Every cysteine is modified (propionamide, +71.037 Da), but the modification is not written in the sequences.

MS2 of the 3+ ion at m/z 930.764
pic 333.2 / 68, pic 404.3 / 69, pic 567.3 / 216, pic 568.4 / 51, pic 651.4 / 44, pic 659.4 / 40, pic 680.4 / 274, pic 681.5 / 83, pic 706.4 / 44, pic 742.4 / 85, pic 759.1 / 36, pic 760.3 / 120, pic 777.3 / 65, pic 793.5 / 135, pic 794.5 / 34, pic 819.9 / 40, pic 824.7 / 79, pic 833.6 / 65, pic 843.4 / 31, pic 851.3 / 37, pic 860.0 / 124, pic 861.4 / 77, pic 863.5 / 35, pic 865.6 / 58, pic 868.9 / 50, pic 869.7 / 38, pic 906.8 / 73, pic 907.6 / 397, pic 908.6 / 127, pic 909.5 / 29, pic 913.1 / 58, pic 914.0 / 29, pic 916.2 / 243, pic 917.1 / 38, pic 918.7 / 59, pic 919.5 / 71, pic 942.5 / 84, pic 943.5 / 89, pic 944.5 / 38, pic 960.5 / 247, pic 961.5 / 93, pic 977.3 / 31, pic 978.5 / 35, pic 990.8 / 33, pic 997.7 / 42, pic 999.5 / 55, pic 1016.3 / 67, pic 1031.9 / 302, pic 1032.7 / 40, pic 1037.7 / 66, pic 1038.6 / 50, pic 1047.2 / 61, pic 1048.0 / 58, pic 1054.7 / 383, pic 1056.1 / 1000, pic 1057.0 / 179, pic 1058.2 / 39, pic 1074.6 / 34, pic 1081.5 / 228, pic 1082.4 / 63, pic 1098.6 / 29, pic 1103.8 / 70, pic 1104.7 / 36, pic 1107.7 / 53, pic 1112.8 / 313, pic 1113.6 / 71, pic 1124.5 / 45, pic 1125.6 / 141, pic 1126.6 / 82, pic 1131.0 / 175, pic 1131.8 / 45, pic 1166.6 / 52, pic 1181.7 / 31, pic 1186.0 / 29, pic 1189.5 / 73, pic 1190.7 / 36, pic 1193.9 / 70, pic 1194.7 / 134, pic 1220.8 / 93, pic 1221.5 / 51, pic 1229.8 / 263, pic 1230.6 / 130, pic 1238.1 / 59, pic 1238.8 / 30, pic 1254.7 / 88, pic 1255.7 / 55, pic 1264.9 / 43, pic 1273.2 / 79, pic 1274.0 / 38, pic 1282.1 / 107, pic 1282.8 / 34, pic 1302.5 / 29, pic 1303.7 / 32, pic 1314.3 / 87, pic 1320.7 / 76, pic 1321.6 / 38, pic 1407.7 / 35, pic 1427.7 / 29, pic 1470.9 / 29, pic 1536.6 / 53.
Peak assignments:
333.2,y3
404.3,y4
567.3,y5
568.4,y5 iso1
659.4,b6
680.4,y6
681.5,y6 iso1
760.3,b7
793.5,y7
794.5,y7 iso1
860.0,b16-H2O^2
861.4,b8
868.9,b16^2
907.6,y8
908.6,y8 iso1
916.2,y16^2
942.5,b17^2 or b9-H2O
943.5,b9-NH3
944.5,b9-NH3 iso1
960.5,b9
961.5,b9 iso1
1054.7,y9
1056.1,b19^2
1074.6,b10
1107.7,y10-H2O
1112.8,b20^2
1125.6,y10
1126.6,y10 iso1
1181.7,y21^2
1189.5,b11
1190.7,b11 iso1
1220.8,b22-H2O^2
1229.8,b22^2
1254.7,y11
1255.7,y11 iso1
1273.2,b23^2
1320.7,b12
1321.6,b12 iso1
1407.7,b13
1470.9,y13
1536.6,b14
Best hit: VSNQDDTTVNDMSEEAFNIIYASVK [very high, 99%]
PTMs: none
Elemental formula: C118H184N30O46S
Share of listed intensity explained: 60%
Bond coverage: 19 of 24
Neutral mass: 2789.270 Da

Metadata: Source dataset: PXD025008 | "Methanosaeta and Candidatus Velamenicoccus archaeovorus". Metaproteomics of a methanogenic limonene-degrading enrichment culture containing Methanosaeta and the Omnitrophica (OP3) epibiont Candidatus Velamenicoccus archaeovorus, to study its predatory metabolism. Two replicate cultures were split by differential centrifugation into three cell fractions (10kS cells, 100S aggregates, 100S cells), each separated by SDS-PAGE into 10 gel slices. Recorded for this sample: run type: fraction series; organism: Methanosaeta and Candidatus Velamenicoccus archaeovorus (enrichment culture); material: cells; medium: methanogenic medium with limonene as carbon source; extract: 10 000 S pellet (10kS cells); fraction: gel slice 02. Peptides were produced with trypsin as the protease. For these measurements the instrument was LTQ Orbitrap Velos and fragmentation was done by CID. Fragment masses are of low resolution, good to about 0.5 m/z.